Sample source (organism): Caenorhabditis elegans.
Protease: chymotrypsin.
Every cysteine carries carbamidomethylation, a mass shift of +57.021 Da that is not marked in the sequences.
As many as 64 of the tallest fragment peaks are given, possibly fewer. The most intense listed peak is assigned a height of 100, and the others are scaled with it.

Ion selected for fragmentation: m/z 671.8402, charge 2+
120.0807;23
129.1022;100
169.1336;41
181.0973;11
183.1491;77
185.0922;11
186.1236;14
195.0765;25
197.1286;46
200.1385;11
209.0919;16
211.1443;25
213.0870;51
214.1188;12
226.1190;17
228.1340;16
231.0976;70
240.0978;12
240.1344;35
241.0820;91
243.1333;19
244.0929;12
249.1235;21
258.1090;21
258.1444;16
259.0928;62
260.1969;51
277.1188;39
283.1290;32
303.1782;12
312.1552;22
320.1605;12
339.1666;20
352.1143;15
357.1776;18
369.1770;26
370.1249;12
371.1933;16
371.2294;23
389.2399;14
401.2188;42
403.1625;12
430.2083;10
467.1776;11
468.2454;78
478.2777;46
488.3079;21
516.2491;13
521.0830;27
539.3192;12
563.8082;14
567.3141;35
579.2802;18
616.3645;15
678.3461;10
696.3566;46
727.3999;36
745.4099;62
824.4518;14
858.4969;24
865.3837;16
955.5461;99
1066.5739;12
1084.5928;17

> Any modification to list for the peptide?
No.

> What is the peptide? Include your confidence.
EEEPIEQVEKL (0.99)

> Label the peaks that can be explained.
955.5461 -> y8; 241.0820 -> b2-H2O; 468.2454 -> internal PIEQ; 231.0976 -> a2; 259.0928 -> b2; 745.4099 -> y6; 260.1969 -> y2; 696.3566 -> internal PIEQVE; 478.2777 -> y8^2; 727.3999 -> y6-H2O; 567.3141 -> internal PIEQV; 858.4969 -> y7; 371.2294 -> y3-H2O; 488.3079 -> y4; 339.1666 -> internal EQV-H2O; 357.1776 -> internal EQV; 1084.5928 -> y9; 371.1933 -> internal IEQ; 616.3645 -> y5; 389.2399 -> y3; 370.1249 -> b3-H2O; 1066.5739 -> y9-H2O; 467.1776 -> b4-H2O

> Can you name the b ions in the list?
b2.

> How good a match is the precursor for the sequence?
The mass error is -0.4 ppm, as the calculated m/z is 671.8405.